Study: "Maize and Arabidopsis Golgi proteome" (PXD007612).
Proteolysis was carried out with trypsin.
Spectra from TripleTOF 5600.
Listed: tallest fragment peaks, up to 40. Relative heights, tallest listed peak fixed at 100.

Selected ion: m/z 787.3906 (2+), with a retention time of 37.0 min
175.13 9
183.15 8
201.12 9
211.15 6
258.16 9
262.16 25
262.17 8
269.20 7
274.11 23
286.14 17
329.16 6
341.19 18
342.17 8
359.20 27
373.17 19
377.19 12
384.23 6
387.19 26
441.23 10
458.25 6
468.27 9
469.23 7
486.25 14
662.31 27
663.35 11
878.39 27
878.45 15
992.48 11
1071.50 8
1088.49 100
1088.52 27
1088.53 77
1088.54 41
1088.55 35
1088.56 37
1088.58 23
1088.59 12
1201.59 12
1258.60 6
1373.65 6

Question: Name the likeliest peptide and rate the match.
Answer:
#1 VTDGLPLSEGLDDSR 99%

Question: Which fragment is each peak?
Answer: y1 = 175.13, y2 = 262.16, y3 = 377.19, y6 = 662.31, y8 = 878.39, y10 = 1088.52, y11 = 1201.59, y12 = 1258.60, y13 = 1373.65, b2 = 201.12, b4 = 373.17, b5 = 486.25, y7-H2O^2+ = 387.19, y10-NH3 = 1071.50, internal-TDG = 274.11, internal-DGL = 286.14

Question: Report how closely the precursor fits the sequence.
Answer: Since the calculated m/z is 787.3888, the error works out to +2.2 ppm.

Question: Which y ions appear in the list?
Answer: y1, y2, y3, y6, y8, y10, y11, y12 and y13.

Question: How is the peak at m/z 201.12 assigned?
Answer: The ion b2 accounts for m/z 201.12: the first 2 residues (VT), charge 1+.

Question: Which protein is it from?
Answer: Vesicle transport protein (SEC22_0, A0A8J8Y9T8, Zea mays), residues 10 to 24 (shared; other genes: 2).